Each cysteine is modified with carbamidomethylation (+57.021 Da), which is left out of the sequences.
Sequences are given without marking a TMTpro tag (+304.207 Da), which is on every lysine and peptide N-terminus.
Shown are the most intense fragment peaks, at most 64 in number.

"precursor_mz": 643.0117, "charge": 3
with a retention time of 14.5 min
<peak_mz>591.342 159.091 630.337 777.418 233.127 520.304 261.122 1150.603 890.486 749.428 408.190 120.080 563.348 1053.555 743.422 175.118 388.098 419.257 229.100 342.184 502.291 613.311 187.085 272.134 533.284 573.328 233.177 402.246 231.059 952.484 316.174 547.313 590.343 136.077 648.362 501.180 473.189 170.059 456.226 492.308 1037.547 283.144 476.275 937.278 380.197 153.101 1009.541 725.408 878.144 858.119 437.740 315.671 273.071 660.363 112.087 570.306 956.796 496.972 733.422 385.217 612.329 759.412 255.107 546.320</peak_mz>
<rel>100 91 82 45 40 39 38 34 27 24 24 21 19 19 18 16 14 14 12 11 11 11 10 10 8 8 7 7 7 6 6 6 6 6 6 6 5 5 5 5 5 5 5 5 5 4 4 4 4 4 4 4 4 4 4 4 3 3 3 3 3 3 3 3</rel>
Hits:
- NTAWPYFLPMLNR (0.99)
Modified residues: only the fixed ones; Formula: C85[13C]7H136N20[15N]2O21S; Calculated mass: 1926.0147 Da; Error: -0.7 ppm; Backbone bonds with an ion: 11 of 12; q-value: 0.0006; Precursor neutral mass: 1926.013 Da; Order not shown by the fragments: L11-N12
Matched peaks:
112.087	R-NH3 immonium
120.080	F immonium
136.077	Y immonium
159.091	W immonium
175.118	y1
229.100	internal-PM
233.127	internal-PY-CO
261.122	internal-PY
272.134	y2-NH3
315.671	y5++
342.184	internal-LPM
385.217	y3-NH3
402.246	y3
408.190	internal-PYF
419.257	b1
456.226	internal-TAWP
492.308	a2
502.291	b2-H2O
520.304	b2
533.284	y4
563.348	a3
573.328	b3-H2O
591.342	b3
613.311	y5-NH3
630.337	y5
743.422	y6
749.428	a4
759.412	b4-H2O
777.418	b4
890.486	y7
1009.541	a6
1037.547	b6
1053.555	y8
1150.603	y9

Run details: The sample originates from Homo sapiens. Post-mortem spinal cord tissue from C9orf72 ALS patients treated with the antisense oligonucleotide BIIB078, untreated C9orf72 ALS cases and controls was profiled by global proteomics to assess target engagement and proteome changes. Samples were TMT-multiplexed in two batches, each fractionated offline by high-pH reversed-phase chromatography. Urea lysis, LysC/trypsin digestion, HLB desalting, TMT labelling with a pooled internal standard per batch, high-pH reversed-phase offline fractionation, nano C18 180-min gradient, data-dependent HCD MS/MS on Orbitrap Astral. Experimental condition: run type: fraction series; material: spinal cord tissue; extract: high-pH reversed-phase peptide fraction; fraction: 43. Cleavage enzyme: trypsin. Fragment spectra were generated by HCD and measured on Orbitrap Astral.